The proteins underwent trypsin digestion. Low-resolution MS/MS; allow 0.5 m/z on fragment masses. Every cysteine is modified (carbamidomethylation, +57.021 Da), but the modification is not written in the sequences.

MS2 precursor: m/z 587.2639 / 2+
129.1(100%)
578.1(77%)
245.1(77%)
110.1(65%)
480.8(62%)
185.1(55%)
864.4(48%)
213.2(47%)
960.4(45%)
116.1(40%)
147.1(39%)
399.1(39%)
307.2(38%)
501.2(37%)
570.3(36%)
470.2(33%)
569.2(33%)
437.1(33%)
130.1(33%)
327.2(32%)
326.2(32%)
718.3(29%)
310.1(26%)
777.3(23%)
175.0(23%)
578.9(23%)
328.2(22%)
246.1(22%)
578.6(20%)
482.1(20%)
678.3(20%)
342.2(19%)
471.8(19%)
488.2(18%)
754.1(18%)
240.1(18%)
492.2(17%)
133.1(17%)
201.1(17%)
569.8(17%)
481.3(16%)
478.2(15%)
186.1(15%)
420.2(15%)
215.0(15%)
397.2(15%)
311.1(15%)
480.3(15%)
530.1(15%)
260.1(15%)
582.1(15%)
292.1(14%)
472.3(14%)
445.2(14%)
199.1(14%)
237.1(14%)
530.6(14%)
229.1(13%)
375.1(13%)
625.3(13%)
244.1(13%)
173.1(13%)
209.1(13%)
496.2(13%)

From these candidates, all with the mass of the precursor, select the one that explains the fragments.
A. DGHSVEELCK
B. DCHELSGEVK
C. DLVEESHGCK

Answer A: DGHSVEELCK. For the b and y ions, the match counts are 14 for A, 6 for B and 6 for C.

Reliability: almost certain
Fragment assignments: 110.1 imm(H) | 129.1 y1-H2O | 147.1 y1 | 173.1 b2 | 292.1 b3-H2O | 307.2 y2 | 310.1 b3 | 397.2 b4 | 420.2 y3 | 478.2 b5-H2O | 496.2 b5 | 501.2 y8++ | 578.1 parent-H2O++ | 625.3 b6 | 678.3 y5 | 777.3 y6 | 864.4 y7